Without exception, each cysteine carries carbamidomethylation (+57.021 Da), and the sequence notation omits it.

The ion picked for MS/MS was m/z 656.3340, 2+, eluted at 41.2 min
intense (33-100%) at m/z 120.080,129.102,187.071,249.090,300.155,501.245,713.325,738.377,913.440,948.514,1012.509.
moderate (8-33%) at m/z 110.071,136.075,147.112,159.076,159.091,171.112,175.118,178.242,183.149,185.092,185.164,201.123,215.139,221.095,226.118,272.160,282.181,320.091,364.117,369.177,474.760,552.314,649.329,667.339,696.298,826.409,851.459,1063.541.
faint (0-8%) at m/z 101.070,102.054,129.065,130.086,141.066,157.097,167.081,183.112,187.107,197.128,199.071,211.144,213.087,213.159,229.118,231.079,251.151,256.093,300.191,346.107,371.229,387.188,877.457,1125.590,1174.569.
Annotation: 175.118 is y1 | 501.245 is y3 | 713.325 is y5 | 826.409 is y6 | 913.440 is y7 | 1012.509 is y8 | 1125.590 is y9 | 187.071 is b2 | 300.155 is b3 | 696.298 is y5-NH3 | 159.076 is a2 | 272.160 is a3 | 183.112 is internal SL-H2O | 183.149 is internal LP-CO | 185.092 is internal PD-CO | 185.164 is internal IV-CO | 187.107 is internal VS | 201.123 is internal SL | 211.144 is internal LP | 213.087 is internal PD | 213.159 is internal IV | 282.181 is internal IVS-H2O | 300.191 is internal IVS | 102.054 is imm E | 136.075 is imm Y
Top hit: GEIVSLPDYYR
Confidence: high, 99%
Mods: none; Precursor error: +2.1 ppm; Backbone bonds with an ion: 7 of 10; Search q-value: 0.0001; Measured neutral mass: 1310.653 Da; Stretches of unproven order: G1-E2, P7-D8
Apparently also in the isolation window: M(ox)TDPIADYLTR/2 at m/z 656.31, with 249.090 is b2 | 364.117 is b3 | 552.314 is y4 | 667.339 is y5 | 738.377 is y6 | 851.459 is y7 | 948.514 is y8 | 1063.541 is y9

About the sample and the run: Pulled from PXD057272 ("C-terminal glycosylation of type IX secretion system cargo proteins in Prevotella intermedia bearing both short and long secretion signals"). Sample source (organism): Prevotella intermedia ATCC 25611 = DSM 20706. Sample details: strain: ATCC 25611; medium: brain-heart infusion and tryptic soy broth with hemin, vitamin K and cysteine; time: 24 h growth. The protease here was trypsin. Instrument | Orbitrap Fusion Lumos.